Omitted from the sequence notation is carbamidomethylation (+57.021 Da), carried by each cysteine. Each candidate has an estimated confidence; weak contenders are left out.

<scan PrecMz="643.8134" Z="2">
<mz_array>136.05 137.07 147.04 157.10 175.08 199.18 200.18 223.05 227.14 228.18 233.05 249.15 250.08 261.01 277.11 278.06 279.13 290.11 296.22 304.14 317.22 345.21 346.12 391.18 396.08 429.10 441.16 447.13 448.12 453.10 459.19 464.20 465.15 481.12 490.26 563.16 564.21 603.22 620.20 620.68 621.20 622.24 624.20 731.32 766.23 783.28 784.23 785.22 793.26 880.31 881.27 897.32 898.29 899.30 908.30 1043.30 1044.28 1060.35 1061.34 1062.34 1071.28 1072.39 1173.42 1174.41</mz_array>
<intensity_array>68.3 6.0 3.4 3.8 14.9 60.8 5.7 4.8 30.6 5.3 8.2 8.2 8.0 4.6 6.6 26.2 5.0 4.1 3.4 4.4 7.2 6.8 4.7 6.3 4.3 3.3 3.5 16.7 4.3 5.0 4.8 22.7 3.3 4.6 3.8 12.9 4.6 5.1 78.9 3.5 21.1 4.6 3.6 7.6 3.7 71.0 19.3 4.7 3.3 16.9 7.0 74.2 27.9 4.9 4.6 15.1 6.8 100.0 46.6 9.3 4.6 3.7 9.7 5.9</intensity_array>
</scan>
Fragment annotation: y1 = 175.08 | y2 = 304.14 | y3 = 464.20 | y4 = 563.16 | y5 = 620.20 | y6 = 783.28 | y7 = 897.32 | y8 = 1060.35 | y9 = 1173.42 | b2 = 227.14 | y1-H2O = 157.10 | y3-NH3 = 447.13 | y5-NH3 = 603.22 | y6-NH3 = 766.23 | y7-NH3 = 880.31 | y8-NH3 = 1043.30 | a2 = 199.18 | Imm-Y = 136.05 | y3-NH3 13C = 448.12 | y3 13C = 465.15 | y4 13C = 564.21 | y6 13C = 784.23 | y7-NH3 13C = 881.27 | y7 13C = 898.29 | y8-NH3 13C = 1044.28 | y8 13C = 1061.34 | y9 13C = 1174.41
Top candidate: LLYNYGVCER - very strong
Modifications: only the fixed ones | Chemical formula: C57H87N15O17S | Monoisotopic mass: 1285.6125 Da | Share of listed intensity explained: 76% | Bonds covered: 9 of 9 | Protein match: Small ribosomal subunit protein uS4 (rpsD, Q119M5) | Taxon: Trichodesmium erythraeum | Observed mass: 1285.612 Da | Residues whose order the peaks leave open: none

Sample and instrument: The sample is from Trichodesmium erythraeum IMS101. Protease for the digest: trypsin. Mass spectrometer used: Orbitrap Fusion. The fragment scans are low resolution (about ±0.5 m/z).